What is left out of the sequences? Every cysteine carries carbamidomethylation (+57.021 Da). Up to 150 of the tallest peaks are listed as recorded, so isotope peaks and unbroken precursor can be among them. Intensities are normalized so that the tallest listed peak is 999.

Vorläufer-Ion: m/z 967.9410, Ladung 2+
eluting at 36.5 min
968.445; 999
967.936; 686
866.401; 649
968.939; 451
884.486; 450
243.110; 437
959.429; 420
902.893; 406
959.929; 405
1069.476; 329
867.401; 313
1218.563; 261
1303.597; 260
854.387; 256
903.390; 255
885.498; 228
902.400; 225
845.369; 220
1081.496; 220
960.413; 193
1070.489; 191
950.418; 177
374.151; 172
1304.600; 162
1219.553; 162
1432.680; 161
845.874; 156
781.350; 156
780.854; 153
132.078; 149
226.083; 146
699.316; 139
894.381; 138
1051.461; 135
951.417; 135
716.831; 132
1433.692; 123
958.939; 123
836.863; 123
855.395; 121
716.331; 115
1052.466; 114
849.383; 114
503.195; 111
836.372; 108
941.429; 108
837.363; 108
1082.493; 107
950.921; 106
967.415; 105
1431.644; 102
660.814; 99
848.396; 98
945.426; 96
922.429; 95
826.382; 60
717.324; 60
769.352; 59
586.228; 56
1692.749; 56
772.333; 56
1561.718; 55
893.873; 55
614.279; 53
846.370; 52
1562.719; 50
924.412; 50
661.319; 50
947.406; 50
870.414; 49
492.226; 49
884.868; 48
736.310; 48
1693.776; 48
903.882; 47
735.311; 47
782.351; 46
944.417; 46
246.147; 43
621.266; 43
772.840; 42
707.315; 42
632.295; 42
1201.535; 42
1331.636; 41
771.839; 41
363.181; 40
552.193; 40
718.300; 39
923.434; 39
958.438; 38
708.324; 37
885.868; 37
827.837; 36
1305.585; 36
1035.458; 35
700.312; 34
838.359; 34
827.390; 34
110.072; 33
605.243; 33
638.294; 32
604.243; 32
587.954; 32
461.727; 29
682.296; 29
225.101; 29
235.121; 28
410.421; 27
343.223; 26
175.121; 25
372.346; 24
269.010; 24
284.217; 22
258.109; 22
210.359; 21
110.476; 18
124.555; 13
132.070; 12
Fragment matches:
* 246.147 = y(2)
* 632.295 = y(5)
* 769.352 = y(6)
* 866.401 = y(7)
* 1081.496 = y(9)
* 1218.563 = y(10)
* 1331.636 = y(11)
* 1432.680 = y(12)
* 716.831 = y(12)^2
* 1561.718 = y(13)
* 1692.749 = y(14)
* 243.110 = b(2)
* 374.151 = b(3)
* 503.195 = b(4)
* 604.243 = b(5)
* 854.387 = b(7)
* 941.429 = b(8)
* 1069.476 = b(9)
* 1303.597 = b(11)
* 1431.644 = b(12)
* 716.331 = b(12)^2
* 780.854 = b(13)^2
* 845.369 = b(14)^2
* 902.400 = b(15)^2
* 614.279 = y(5)-H2O
* 848.396 = y(7)-H2O
* 849.383 = y(7)-NH3
* 1201.535 = y(10)-NH3
* 225.101 = b(2)-H2O
* 226.083 = b(2)-NH3
* 586.228 = b(5)-H2O
* 699.316 = b(6)-H2O
* 836.372 = b(7)-H2O
* 1051.461 = b(9)-H2O
* 707.315 = b(12)-H2O^2
* 771.839 = b(13)-H2O^2
* 772.333 = b(13)-NH3^2
* 836.863 = b(14)-NH3^2
* 893.873 = b(15)-NH3^2
* 958.939 = precursor-H2O^2
* 959.429 = precursor-NH3^2
* 967.936 = precursor^2
* 235.121 = int. PH
* 258.109 = int. QE
* 363.181 = int. QPH
* 492.226 = int. PHQE
* 621.266 = int. PHQEE
* 735.311 = int. PHQEEN
* 110.072 = Imm-H
* 772.840 = b(13)-NH3^2 isotope
* 781.350 = b(13)^2 isotope
* 837.363 = b(14)-NH3^2 isotope
* 845.874 = b(14)^2 isotope
* 846.370 = b(14)^2 2nd isotope
* 855.395 = b(7) isotope
* 867.401 = y(7) isotope
* 959.929 = precursor-NH3^2 isotope
* 968.445 = precursor^2 isotope
* 968.939 = precursor^2 2nd isotope
* 1052.466 = b(9)-H2O isotope
* 1070.489 = b(9) isotope
* 1082.493 = y(9) isotope
* 1304.600 = b(11) isotope
* 1433.692 = y(12) isotope
* 1562.719 = y(13) isotope
Likeliest peptide: NQMETLHSQPHQEENL, probability 0.99
Formula: C79H123N25O30S | Calculated monoisotopic mass: 1933.8588 Da | Precursor error: +4.4 ppm | Bonds covered: 14 of 15

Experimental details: The sample is from Homo sapiens. For these spectra the fragmentation method was HCD.